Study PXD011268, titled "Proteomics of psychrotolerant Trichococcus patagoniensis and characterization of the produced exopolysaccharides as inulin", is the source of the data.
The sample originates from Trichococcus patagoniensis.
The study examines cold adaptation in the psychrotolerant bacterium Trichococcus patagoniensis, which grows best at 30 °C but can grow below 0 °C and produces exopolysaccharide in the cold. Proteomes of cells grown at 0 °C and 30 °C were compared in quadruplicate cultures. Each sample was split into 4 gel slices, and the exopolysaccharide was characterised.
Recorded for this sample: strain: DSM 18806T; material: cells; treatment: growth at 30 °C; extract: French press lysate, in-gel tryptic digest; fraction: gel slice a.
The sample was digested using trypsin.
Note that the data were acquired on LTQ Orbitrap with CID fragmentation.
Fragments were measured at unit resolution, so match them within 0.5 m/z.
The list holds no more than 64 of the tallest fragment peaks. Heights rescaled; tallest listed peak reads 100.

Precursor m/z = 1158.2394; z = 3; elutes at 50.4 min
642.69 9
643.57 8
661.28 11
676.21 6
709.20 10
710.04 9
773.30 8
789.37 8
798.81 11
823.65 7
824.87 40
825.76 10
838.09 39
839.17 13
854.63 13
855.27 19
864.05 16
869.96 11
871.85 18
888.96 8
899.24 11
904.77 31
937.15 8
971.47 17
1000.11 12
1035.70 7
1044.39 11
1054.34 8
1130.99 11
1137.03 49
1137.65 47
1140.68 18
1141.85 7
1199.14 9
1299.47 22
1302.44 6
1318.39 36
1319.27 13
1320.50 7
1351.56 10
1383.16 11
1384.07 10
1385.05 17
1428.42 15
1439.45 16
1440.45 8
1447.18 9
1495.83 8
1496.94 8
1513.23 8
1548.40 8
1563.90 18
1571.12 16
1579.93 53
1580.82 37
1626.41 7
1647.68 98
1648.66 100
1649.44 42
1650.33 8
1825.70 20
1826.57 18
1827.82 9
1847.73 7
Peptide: KADPAILEPMM[+15.9949]AVEITVPDDYLGDVMGHVSSR
Assignment confidence: about even, 60%
Other possibilities: KADPAILEPM[+15.9949]MAVEITVPDDYLGDVMGHVSSR [about even, 40%]
The peaks do not settle the modification site.
From protein: Elongation factor G (fusA, A0A2T5IP98); Position in protein: 595-626
Peak labels for the first candidate:
642.69  b12(2+)
709.20  b7
773.30  y7
838.09  b8
839.17  b8 M+1
864.05  b16(2+)
904.77  b17-18(2+) or b17-17(2+)
1044.39  y10
1130.99  y21(2+)
1302.44  y12-18
1318.39  y24(2+)
1439.45  y26(2+)
1495.83  y27(2+)
1513.23  b28(2+)
1579.93  y29(2+)
1647.68  y15
1648.66  y15 M+1
1825.70  b17
1826.57  b17 M+1
1847.73  y17